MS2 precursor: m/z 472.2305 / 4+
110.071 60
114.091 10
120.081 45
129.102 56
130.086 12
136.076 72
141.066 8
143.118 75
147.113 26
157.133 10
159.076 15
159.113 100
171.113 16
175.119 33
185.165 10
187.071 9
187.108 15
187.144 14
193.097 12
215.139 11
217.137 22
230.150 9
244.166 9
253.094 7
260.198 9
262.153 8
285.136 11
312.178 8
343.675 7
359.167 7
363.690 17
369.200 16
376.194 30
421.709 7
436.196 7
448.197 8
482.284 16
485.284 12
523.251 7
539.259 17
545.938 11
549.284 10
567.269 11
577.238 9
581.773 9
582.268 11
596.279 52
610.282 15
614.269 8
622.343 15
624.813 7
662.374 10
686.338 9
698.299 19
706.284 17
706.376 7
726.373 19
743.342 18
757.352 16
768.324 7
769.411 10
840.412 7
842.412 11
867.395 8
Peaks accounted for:
m/z 175.119: y1
m/z 436.196: y3
m/z 549.284: y4
m/z 686.338: y5
m/z 343.675: y5^2
m/z 624.813: y10^2
m/z 567.269: y14^3
m/z 187.108: b2
m/z 485.284: y4-64
m/z 622.343: y5-64
m/z 769.411: y6-64
m/z 159.113: a2
m/z 230.150: a3
m/z 110.071: immonium H
m/z 120.081: immonium F
Match: SVAQDHSTQVFHLNM(ox)R [90%]
Modified residues: oxidation on M15; Chemical formula: C79H124N26O26S; Monoisotopic mass: 1884.8901 Da; Precursor mass error: +1.5 ppm; Matched intensity: 30%; Cleavages seen: 6 of 15; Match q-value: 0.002; Source protein: ABC transporter permease (GQ588_05130, A0A857DHV1); Location: 217-232; Organism: Dehalobacter restrictus; Precursor neutral mass: 1884.893 Da
Likely also present: YFHEEIGYNSR, 3+, precursor 472.22. Ions: y2 262.153, y3 376.194, b3 448.197, y4 539.259, b4 577.238, y5 596.279, b5 706.284

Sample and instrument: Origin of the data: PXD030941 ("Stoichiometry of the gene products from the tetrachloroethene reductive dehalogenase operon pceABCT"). Sample species: Dehalobacter restrictus. The proteins underwent trypsin digestion. Instrument: Orbitrap Exploris 480, HCD.